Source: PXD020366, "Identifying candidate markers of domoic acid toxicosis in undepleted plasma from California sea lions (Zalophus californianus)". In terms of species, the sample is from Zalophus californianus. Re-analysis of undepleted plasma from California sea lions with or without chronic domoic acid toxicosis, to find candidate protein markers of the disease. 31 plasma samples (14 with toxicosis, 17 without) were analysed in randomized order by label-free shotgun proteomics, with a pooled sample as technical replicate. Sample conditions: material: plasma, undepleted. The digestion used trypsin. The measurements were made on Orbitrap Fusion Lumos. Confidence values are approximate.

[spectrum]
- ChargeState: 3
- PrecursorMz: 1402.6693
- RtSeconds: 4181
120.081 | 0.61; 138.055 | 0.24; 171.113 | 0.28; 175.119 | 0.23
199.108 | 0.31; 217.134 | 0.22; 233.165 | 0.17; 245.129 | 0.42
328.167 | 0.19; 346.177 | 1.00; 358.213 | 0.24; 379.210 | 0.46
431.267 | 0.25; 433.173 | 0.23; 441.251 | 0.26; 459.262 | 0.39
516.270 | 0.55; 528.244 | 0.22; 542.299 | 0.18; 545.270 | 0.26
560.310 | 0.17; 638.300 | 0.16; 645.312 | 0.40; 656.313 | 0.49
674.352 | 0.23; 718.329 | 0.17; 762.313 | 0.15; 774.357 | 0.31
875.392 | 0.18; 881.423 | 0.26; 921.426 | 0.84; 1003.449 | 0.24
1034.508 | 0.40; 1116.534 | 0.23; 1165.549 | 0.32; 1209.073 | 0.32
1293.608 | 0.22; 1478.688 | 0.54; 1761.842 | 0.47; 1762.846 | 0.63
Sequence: TPFITNPGYDTGNGIQLPGTSGQQPSVGQQMIFEEHGFR
Certainty: 0.90
Could also be: nothing close
Modifications: none
Monoisotopic mass: 4204.9913 Da
Share of listed intensity explained: 84%
Organism: Zalophus californianus
Peaks accounted for: {"120.081": "imm(F)", "171.113": "a2", "175.119": "y1", "199.108": "b2", "217.134": "int(PF-CO)", "245.129": "int(PF)", "328.167": "b3-H2O", "346.177": "b3", "358.213": "int(PFI)", "379.210": "y3", "431.267": "a4", "433.173": "int(PGYD)", "441.251": "b4-H2O", "459.262": "b4", "516.270": "y4", "528.244": "int(PGTSGQ)", "542.299": "b5-H2O", "560.310": "b5", "638.300": "y10-H2O 2+", "645.312": "y5", "674.352": "b6", "774.357": "y6", "881.423": "y15 2+", "921.426": "y7", "1034.508": "y8", "1165.549": "y9", "1209.073": "y22 2+", "1293.608": "y10", "1478.688": "y12", "1761.842": "y15", "1762.846": "y15 isotope"}